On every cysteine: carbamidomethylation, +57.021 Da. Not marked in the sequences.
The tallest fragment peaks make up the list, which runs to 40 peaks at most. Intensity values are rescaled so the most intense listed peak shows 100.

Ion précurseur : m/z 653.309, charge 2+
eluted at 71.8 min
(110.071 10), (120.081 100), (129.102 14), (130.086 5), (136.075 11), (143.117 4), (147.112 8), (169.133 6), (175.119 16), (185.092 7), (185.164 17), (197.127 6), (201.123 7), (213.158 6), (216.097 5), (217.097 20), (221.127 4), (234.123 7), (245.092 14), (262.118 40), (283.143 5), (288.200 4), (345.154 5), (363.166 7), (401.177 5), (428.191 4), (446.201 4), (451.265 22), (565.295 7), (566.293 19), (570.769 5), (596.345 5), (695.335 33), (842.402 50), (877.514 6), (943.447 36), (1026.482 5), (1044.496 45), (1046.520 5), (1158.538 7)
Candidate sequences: {"FNTTFEDYLR": 0.99}
Modifications: none
Formula: C60H84N14O19
Monoisotopic mass: 1304.6037 Da
Matched intensity: 74%
Source protein: Calponin (100114168, A0A7M7LIR2)
Position in protein: 35-44
Protein's organism: Nasonia vitripennis
Observed mass: 1304.603 Da
Order not shown by the fragments: none
Identified fragments: 120.08 = imm. F | 136.08 = imm. Y | 175.12 = y1 | 216.10 = int(NT) | 234.12 = a2 | 245.09 = b2-NH3 | 262.12 = b2 | 288.20 = y2 | 345.15 = b3-H2O | 363.17 = b3 | 446.20 = b4-H2O | 451.27 = y3 | 566.29 = y4 | 570.77 = y9-H2O^2 | 695.34 = y5 | 842.40 = y6 | 943.45 = y7 | 1026.48 = y8-H2O | 1044.50 = y8 | 1158.54 = y9

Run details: organism=Nasonia vitripennis. The peptides come from proteins digested with trypsin. MS/MS acquired on Q Exactive HF.